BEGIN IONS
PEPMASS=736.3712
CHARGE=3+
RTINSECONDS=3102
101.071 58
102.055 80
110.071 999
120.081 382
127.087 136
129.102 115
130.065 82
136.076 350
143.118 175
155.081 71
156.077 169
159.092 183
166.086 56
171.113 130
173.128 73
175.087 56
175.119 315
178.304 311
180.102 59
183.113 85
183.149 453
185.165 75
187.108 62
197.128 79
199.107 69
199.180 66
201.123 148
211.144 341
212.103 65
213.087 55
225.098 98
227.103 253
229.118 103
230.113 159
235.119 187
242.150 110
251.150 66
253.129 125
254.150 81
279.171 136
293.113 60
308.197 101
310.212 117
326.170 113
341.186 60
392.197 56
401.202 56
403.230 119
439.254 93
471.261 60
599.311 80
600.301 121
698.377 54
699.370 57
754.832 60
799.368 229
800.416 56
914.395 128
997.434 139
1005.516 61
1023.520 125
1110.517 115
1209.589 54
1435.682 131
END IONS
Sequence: GLVPIVEPEVLM[+15.9949]DGSHDLDR (0.70)
Neutral mass: 2206.092 Da
Fragment matches:
mz,ion
110.07,immonium H
175.12,y1
799.37,y7
143.12,a2
997.43,y9-64
1435.68,y13-64
171.11,b2
914.40,y8
403.23,y3
310.21,internal LVP
1110.52,y10-64
326.17,internal VEP
439.25,internal PIVE
102.06,immonium E
1209.59,y11-64

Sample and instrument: Sampled organism(s): Scylla paramamosain. Cleavage enzyme: trypsin. MS/MS on Orbitrap Fusion Lumos, fragmentation by HCD.